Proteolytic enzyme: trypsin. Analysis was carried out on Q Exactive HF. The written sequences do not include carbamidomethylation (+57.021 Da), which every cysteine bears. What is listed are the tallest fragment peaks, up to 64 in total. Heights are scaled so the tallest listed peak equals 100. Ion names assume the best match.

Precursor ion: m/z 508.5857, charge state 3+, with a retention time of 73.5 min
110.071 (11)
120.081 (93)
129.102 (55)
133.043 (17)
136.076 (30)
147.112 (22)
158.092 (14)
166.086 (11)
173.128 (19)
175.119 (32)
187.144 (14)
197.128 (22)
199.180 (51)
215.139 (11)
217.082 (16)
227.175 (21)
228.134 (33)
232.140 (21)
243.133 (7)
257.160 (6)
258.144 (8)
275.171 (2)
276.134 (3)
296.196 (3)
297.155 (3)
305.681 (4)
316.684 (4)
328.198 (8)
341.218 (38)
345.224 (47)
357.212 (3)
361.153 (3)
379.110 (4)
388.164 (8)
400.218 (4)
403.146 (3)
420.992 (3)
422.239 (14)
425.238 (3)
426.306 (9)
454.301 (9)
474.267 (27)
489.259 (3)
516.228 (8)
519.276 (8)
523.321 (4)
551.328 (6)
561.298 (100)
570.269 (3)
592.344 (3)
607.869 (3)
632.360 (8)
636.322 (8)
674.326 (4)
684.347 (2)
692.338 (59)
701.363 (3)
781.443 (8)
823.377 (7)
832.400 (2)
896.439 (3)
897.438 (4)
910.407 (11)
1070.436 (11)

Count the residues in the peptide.
Number of residues: 13.

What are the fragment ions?
y1 175.119, y2 232.140, y3 345.224, y4 474.267, y5 561.298, y6 692.338, y7 823.377, y8 910.407, y9 1070.436, b2 227.175, b3 341.218, b4 454.301, b6 701.363, b7 832.400, y1-NH3 158.092, y3-NH3 328.198, y6-H2O 674.326, a2 199.180, a4 426.306, internal-EL-CO 215.139, internal-SE 217.082, internal-IN 228.134, internal-EL 243.133, internal-ICS 361.153, internal-CSM 379.110, internal-NIC 388.164, imm C(cam) 133.043

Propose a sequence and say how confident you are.
IINICSMMSELGR 0.99

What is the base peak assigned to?
The peak at m/z 561.298 belongs to y5, i.e. the last 5 residues (SELGR), charge 1+.

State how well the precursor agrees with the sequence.
The calculated value is m/z 508.5841, and the resulting error is +3.1 ppm.

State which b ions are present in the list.
b2, b3, b4, b6 and b7.